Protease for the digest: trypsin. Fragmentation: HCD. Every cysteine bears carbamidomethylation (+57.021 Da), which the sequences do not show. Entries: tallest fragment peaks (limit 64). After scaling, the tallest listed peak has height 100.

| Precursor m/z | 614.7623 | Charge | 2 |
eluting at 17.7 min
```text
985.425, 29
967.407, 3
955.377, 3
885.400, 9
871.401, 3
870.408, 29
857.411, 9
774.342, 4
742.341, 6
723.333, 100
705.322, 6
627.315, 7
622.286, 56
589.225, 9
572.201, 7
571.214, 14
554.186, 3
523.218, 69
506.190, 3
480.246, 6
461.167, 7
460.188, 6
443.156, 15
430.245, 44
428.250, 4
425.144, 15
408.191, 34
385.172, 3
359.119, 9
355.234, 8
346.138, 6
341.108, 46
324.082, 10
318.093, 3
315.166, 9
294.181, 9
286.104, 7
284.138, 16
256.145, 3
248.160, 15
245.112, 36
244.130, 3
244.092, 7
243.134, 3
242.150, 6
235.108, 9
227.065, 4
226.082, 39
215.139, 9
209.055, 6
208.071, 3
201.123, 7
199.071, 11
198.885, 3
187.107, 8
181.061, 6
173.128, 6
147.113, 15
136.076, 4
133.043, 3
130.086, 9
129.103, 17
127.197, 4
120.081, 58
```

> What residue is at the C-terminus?
That is lysine (K).

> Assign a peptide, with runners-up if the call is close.
ENDFTVDCTK
Certainty: 0.99
Close rivals: n/a

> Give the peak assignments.
* 147.113 = y1
* 248.160 = y2
* 408.191 = y3
* 523.218 = y4
* 622.286 = y5
* 723.333 = y6
* 870.408 = y7
* 985.425 = y8
* 244.092 = b2
* 359.119 = b3
* 506.190 = b4
* 129.103 = y1-H2O
* 130.086 = y1-NH3
* 705.322 = y6-H2O
* 226.082 = b2-H2O
* 227.065 = b2-NH3
* 341.108 = b3-H2O
* 589.225 = b5-H2O
* 173.128 = int TV-CO
* 201.123 = int TV
* 120.081 = immonium F
* 133.043 = immonium C(cam)